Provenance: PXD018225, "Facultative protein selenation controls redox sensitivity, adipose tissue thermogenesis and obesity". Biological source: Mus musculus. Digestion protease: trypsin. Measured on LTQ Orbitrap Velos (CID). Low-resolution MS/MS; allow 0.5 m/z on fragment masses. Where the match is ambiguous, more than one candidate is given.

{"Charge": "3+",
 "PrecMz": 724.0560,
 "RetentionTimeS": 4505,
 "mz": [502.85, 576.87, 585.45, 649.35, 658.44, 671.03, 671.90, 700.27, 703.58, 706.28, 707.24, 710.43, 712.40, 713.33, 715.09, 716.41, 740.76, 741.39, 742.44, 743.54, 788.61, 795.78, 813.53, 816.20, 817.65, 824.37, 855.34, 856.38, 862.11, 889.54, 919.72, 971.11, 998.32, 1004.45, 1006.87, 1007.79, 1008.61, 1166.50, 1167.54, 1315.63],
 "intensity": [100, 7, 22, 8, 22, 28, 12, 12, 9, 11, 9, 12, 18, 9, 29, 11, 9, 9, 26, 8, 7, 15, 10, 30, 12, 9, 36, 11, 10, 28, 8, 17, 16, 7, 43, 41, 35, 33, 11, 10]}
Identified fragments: y5 = 1004.45; y5(2+) = 502.85; y8 +PVD = 1315.63; y8(2+) = 658.44; y9(2+) +I = 715.09; y12(2+) +GYE = 889.54; b5 = 855.34; b8 +PVD = 1166.50; b12(2+) = 998.32; b4 or y3-H2O = 742.44; b5 isotope = 856.38; b8 isotope = 1167.54
Candidate: [+229.1629]-YGYEIPVDMLC[+125.0477]K[+229.1629]R 90%
PTMs: a TMT 6/10/11-plex tag on the N-terminus, N-ethylmaleimide on C11 and a TMT 6/10/11-plex tag on K12
Chemical formula: C93[13C]8H158N20[15N]2O26S2
Calculated mass: 2169.1368 Da
Share of listed intensity explained: 43%
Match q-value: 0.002
Source protein: Proteasome subunit alpha type-6 (Psma6, Q9QUM9)
Protein positions: 105-117